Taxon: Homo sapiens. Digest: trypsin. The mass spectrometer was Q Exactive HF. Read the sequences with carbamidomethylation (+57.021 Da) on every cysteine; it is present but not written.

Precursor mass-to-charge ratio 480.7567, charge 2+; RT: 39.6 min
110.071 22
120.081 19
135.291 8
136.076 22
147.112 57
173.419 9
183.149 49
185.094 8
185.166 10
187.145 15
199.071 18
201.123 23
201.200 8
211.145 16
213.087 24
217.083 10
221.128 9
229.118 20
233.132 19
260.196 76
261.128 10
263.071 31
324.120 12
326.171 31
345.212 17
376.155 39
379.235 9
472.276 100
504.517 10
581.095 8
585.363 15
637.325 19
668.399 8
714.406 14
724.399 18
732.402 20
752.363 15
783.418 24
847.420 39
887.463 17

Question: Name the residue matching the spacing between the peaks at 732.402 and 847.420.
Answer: Observed difference: 115.018. Matching residue: aspartate (D). Residue mass: 115.027.

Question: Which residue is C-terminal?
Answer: K, that is, lysine.

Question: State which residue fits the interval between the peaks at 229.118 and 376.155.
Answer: Delta = 147.037; match: methionine (M) with oxidation (residue mass 147.035).

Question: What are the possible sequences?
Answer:
1. LDM(+15.99)IPDLK 99%

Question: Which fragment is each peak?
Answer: 147.11 is y1; 260.20 is y2; 472.28 is y4; 585.36 is y5; 732.40 is y6; 847.42 is y7; 229.12 is b2; 376.16 is b3; 668.40 is y6-CH4SO; 783.42 is y7-CH4SO; 201.12 is a2; 183.15 is int IP-CO; 185.09 is int PD-CO; 211.15 is int IP; 213.09 is int PD; 233.13 is int M(+15.99)I-CO; 261.13 is int M(+15.99)I; 263.07 is int DM(+15.99); 326.17 is int IPD

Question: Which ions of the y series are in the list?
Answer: y1, y2, y4, y5, y6 and y7.

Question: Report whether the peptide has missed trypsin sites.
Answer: No site was missed.

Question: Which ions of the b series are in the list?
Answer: b2 and b3.

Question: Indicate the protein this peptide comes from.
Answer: Myoferlin (MYOF, Q9NZM1), residues 1921 to 1928.